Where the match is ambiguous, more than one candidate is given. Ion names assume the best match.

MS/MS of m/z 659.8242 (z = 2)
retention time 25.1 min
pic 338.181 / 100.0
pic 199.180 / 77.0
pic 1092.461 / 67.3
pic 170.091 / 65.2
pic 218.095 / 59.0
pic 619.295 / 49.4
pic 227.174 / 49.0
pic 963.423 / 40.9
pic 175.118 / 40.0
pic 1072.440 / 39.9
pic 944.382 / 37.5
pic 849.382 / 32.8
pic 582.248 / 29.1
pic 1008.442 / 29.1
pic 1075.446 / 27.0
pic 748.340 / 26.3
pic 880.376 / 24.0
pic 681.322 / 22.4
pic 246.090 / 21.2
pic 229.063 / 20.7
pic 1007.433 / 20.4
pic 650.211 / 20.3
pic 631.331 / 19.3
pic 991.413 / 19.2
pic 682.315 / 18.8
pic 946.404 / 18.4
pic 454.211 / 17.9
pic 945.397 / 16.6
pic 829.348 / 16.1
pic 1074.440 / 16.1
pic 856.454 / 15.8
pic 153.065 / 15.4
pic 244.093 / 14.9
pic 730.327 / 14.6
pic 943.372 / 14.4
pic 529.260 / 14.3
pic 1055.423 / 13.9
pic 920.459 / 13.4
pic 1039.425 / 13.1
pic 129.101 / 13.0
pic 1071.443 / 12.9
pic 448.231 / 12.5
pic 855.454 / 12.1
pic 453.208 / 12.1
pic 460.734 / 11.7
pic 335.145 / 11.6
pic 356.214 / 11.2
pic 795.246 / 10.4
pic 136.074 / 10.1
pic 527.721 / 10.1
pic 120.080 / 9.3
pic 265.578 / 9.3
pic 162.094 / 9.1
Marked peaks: 175.12 [y1+], 335.15 [y2+], 448.23 [y3+], 619.30 [y5+], 748.34 [y6+], 849.38 [y7+], 963.42 [y8+], 1092.46 [y9+], 227.17 [b2+], 356.21 [b3+], 730.33 [y6-H2O+], 946.40 [y8-NH3+], 1074.44 [y9-H2O+], 1075.45 [y9-NH3+], 199.18 [a2+]
ID: LLENTEGNLC(+57.02)R [99%]
PTMs: carbamidomethylation on C10
Molecular formula: C53H91N17O20S
Calculated monoisotopic mass: 1317.6347 Da
Cleavages seen: 8 of 10
Species: Caenorhabditis elegans

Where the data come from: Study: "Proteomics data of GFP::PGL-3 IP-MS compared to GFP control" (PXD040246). The sample derives from Caenorhabditis elegans. Cleaved with trypsin. Setup: Orbitrap Exploris 480, HCD.